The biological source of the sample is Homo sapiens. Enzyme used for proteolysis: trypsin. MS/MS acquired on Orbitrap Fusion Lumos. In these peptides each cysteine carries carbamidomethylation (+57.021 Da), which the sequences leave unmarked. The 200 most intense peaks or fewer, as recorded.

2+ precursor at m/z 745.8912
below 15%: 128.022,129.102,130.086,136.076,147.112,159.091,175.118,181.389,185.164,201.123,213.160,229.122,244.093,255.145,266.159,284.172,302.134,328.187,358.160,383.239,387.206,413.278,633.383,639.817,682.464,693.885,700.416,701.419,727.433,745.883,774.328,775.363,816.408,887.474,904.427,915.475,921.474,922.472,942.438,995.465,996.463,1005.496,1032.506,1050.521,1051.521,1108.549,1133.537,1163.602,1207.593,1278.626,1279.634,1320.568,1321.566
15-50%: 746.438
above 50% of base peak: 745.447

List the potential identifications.
VIDIEGCAHIVHK
Match confidence: 99%

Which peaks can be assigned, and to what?
* 147.112 = y1
* 284.172 = y2
* 383.239 = y3
* 633.383 = y5
* 921.474 = y8
* 1050.521 = y9
* 1163.602 = y10
* 1278.626 = y11
* 639.817 = y11^2+
* 213.160 = b2
* 328.187 = b3
* 995.465 = b9
* 1108.549 = b10
* 129.102 = y1-H2O
* 130.086 = y1-NH3
* 266.159 = y2-H2O
* 1032.506 = y9-H2O
* 185.164 = a2
* 358.160 = internal DIE
* 922.472 = y8 isotope
* 996.463 = b9 isotope
* 1051.521 = y9 isotope
* 1279.634 = y11 isotope

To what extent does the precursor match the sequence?
The m/z calculates to 745.8928, so the error is -2.2 ppm.